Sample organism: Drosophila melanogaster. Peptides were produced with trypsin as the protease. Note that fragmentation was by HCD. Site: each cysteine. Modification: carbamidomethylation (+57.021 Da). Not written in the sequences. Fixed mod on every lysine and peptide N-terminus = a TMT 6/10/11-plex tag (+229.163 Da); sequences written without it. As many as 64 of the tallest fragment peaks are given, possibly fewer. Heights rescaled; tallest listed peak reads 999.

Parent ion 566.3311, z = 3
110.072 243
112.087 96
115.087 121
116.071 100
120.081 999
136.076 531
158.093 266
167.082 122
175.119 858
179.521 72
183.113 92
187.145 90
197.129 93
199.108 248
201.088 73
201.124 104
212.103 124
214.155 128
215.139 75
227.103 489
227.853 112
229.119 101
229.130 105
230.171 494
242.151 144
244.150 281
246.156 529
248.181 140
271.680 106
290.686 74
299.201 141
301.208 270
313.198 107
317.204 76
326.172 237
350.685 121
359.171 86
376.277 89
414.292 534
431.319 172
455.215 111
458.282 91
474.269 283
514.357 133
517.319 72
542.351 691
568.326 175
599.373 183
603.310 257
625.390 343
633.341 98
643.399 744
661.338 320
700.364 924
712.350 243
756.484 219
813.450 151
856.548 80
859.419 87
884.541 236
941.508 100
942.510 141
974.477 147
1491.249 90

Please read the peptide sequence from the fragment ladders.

The precursor at m/z 566.3311 with charge 3+ has a neutral mass of 1695.971 Da.

y series from the C-terminal end, starting value H2O + H+ (19.018):
y1 175.119: +156.101 = R
y2 246.156: +71.037 = A
y4 474.269: +228.113 = a mass that would fit D + L/I, or E + V, or M + P
y5 603.310: +129.041 = E
y6 700.364: +97.054 = P
y7 813.450: +113.086 = L/I
y8 941.508: +128.058 = Q
Beyond the last y ion, up to the whole peptide (MH+): 755.47 = residues left unassigned

The b series goes from the N-terminus, and its starting value is a proton (1.007):
b1 301.208: +300.201 = A with the terminal +229.16
b2 414.292: +113.084 = L/I
b3 542.351: +128.059 = Q
b4 643.399: +101.048 = T
b5 756.484: +113.085 = L/I
b6 884.541: +128.057 = Q

These steps get as far as ALQTLQLPE(228.113 Da)AR, leaving the gaps open. Mass does not tell L from I, so L stands for either.

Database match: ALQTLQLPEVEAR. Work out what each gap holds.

VE weighs 228.111, for the gap of 228.113.
Total: 1695.972 Da calculated, 1695.971 Da from the precursor.

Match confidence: very strong, 99%
Fragment assignments:
y6: 700.36
y1: 175.12
b4: 643.40
b3: 542.35
b2: 414.29
y2: 246.16
whole tag: 230.17
internal PE: 227.10
b4-H2O: 625.39
y4: 474.27
b1: 301.21
y1-NH3: 158.09
y5: 603.31
internal PE-CO: 199.11
internal PEV: 326.17
b6: 884.54
b5: 756.48
y7: 813.45
internal LQ: 242.15
a3: 514.36
internal LQ-CO: 214.16
y6^2+: 350.69
internal PEVE: 455.22
y2-NH3: 229.13
internal EV-CO: 201.12
internal EV: 229.12
y8: 941.51
y11-H2O^2+: 633.34
imm(R-NH3): 112.09
internal TL-H2O: 197.13
internal TL-CO: 187.15
a6: 856.55
internal TL: 215.14
internal EA: 201.09